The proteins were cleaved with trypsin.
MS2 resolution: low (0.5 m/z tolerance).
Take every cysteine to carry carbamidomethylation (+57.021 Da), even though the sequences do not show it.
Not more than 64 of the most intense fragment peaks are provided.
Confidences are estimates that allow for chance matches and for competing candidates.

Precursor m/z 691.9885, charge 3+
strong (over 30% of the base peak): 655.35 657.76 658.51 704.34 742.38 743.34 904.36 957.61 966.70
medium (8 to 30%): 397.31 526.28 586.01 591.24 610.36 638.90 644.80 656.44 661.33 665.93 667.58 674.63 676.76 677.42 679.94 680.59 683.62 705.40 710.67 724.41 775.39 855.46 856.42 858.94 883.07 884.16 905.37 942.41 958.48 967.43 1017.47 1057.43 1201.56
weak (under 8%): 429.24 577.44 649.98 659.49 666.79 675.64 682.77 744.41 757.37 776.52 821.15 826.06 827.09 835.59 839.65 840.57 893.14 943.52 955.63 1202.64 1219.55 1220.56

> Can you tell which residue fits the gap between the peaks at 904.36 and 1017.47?
With a residue mass of 113.08, leucine or isoleucine (L/I) matches the gap of 113.11.

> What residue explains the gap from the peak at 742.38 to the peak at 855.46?
With a residue mass of 113.08, leucine or isoleucine (L/I) matches the gap of 113.08.

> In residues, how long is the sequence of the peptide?
19 amino acid residues.

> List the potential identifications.
AAFDDAIAELDSLSEESYK
Confidence: 99%

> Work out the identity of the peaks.
397.31 y3; 526.28 y4; 655.35 y5; 742.38 y6; 855.46 y7; 942.41 y8; 1057.43 y9; 586.01 y10^2; 835.59 y15^2; 893.14 y16^2; 966.70 y17^2; 591.24 b6; 704.34 b7; 775.39 b8; 904.36 b9; 1017.47 b10; 1219.55 b12; 610.36 b12^2; 710.67 b14^2; 883.07 b17^2; 724.41 y6-18; 957.61 y17-18^2; 757.37 b8-18; 1201.56 b12-18; 657.76 b13-18^2; 955.63 b18-18^2; 656.44 y5 M+1; 705.40 b7 M+1; 743.34 y6 M+1; 776.52 b8 M+1; 905.37 b9 M+1; 943.52 y8 M+1; 1202.64 b12-18 M+1; 1220.56 b12 M+1

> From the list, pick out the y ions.
y3, y4, y5, y6, y7, y8, y9, y10, y15, y16 and y17.

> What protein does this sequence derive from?
14-3-3 protein epsilon (CGI_10024268, K1R5F2), residues 197 to 215 (shared; other genes: 1).

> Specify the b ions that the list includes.
b6, b7, b8, b9, b10, b12, b14 and b17.

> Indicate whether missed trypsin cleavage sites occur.
Zero missed sites.